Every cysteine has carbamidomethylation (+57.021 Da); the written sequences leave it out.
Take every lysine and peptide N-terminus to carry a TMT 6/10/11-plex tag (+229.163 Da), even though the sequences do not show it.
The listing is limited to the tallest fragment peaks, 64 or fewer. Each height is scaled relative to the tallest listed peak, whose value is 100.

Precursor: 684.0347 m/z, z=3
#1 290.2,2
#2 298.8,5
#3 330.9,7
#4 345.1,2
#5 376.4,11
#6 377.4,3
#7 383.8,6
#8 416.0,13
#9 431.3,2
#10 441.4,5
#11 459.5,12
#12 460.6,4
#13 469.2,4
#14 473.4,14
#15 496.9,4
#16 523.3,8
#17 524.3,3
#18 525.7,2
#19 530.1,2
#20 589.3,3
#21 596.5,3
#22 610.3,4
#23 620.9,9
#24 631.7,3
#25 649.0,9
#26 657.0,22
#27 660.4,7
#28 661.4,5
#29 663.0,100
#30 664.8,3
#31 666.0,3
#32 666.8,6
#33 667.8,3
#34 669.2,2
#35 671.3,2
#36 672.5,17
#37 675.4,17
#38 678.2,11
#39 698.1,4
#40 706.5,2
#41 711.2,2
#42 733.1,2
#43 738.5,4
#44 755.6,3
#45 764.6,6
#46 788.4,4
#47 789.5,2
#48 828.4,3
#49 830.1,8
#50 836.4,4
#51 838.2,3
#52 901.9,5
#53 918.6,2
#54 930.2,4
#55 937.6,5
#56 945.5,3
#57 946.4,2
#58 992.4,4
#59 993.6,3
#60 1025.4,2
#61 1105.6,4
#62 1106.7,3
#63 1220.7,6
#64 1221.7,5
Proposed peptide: DMLAQFGLN(+0.98)GIHM(+15.99)K
Estimated confidence: 0.98
Lower-ranked matches: none close
Formula: C85[13C]8H150N20[15N]2O25S2; Calculated monoisotopic mass: 2049.0793 Da; Error: +1.4 ppm; Matched intensity: 24%; Bonds covered: 7 of 13; Source protein: Citrate lyase alpha chain (PAPYR_9652, A0ABQ8U7X2); Position in protein: 637-650; Measured neutral mass: 2049.082 Da; Residues whose order the peaks leave open: D1-L3, A4-Q5, F6-G7, G10-H12
What each peak is: y6^2 at 473.4 | y5^2 at 416.0 | parent-H2O^3 at 678.2 | y1 at 376.4 | y2 at 523.3 | b12^2 at 764.6 | b9 at 1220.7 | b9 iso1 at 1221.7 | b5 at 788.4 | b8 at 1105.6 | b7 at 992.4 | b7^2 at 496.9 | y1 iso1 at 377.4 | y2 iso1 at 524.3 | b7 iso1 at 993.6 | y6 at 945.5 | b3 at 589.3 | b5 iso1 at 789.5

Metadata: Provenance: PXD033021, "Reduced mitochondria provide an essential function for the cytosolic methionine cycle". The sample material stems from Paratrimastix pyriformis. The sample: material: cells; tmt channels: differential centrifugation subcellular fractions (LOPIT). Cleavage enzyme: trypsin. For these measurements the instrument was Orbitrap Fusion and fragmentation was done by CID. The fragment scans are low resolution (about ±0.5 m/z).